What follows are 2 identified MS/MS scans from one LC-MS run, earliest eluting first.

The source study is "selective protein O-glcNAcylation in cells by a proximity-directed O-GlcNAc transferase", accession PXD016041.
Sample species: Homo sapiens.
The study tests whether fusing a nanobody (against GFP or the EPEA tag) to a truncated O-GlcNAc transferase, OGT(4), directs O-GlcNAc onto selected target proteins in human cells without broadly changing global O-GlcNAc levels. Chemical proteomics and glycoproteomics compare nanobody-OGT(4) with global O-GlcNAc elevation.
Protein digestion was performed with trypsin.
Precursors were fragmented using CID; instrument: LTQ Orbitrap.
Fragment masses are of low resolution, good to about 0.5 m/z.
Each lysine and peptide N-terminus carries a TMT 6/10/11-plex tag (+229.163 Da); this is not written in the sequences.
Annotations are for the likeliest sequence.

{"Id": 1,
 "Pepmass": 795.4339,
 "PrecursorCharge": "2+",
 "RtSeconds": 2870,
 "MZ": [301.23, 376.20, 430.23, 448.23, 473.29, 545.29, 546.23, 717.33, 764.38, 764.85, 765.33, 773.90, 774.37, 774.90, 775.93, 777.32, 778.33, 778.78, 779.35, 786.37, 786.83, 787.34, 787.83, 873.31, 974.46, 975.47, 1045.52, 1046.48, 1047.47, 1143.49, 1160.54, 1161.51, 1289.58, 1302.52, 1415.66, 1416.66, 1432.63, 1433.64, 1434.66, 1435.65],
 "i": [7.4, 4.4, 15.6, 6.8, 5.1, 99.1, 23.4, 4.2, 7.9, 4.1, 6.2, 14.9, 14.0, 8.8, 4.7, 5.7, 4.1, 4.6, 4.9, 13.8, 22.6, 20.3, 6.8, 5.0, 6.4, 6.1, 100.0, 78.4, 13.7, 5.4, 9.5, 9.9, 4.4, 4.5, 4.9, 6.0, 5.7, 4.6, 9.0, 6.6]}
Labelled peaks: 717.33 is y7+, 974.46 is y10+ +GLS, 1045.52 is y11+ +A, 1160.54 is y12+ +N[+0.9840], 1289.58 is y13+ +E, 301.23 is b1+ +A, 430.23 is b2+ +E, 545.29 is b3+ +N[+0.9840], 873.31 is b7+, 1302.52 is b12+, 1415.66 is b13+ +L, 1143.49 is y12-NH3+, 1161.51 is a11+, 546.23 is b3+ 13C, 1046.48 is y11+ 13C
ID: AEN[+0.9840]AGLSSTAGLLR - very strong
Matched intensity: 64% | From protein: Transcription factor JunB (JUNB, P17275) | Taxon: Homo sapiens

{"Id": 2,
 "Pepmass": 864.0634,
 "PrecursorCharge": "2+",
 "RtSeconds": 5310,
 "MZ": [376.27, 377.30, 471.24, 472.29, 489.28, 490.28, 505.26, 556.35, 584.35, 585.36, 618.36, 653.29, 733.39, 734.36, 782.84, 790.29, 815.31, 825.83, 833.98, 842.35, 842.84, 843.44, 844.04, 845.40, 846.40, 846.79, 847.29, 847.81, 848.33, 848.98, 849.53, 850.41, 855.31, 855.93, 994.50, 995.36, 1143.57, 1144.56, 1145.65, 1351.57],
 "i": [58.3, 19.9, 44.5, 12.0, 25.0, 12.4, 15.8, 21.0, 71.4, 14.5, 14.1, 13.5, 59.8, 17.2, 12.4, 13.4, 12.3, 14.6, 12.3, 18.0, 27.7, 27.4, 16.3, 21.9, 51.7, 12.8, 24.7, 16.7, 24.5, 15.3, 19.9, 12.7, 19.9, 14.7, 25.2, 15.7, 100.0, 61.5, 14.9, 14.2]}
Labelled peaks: 376.27 is y1+ +K, 489.28 is y2+ +L, 733.39 is y4+ +PF, 846.40 is y5+ +L, 1143.57 is y8+ +PSL, 471.24 is b3+ +ALG, 584.35 is b4+ +I, 994.50 is b8+, 618.36 is y3-H2O+, 556.35 is a4+, 653.29 is a5+, 855.31 is p-H2O++, 377.30 is y1+ 13C, 585.36 is b4+ 13C, 734.36 is y4+ 13C, 995.36 is b8+ 13C, 1144.56 is y8+ 13C
ID: ALGIPSLLPFLK - very strong
Matched intensity: 62% | From protein: Splicing factor 3B subunit 1 (SF3B1, O75533) | Taxon: Homo sapiens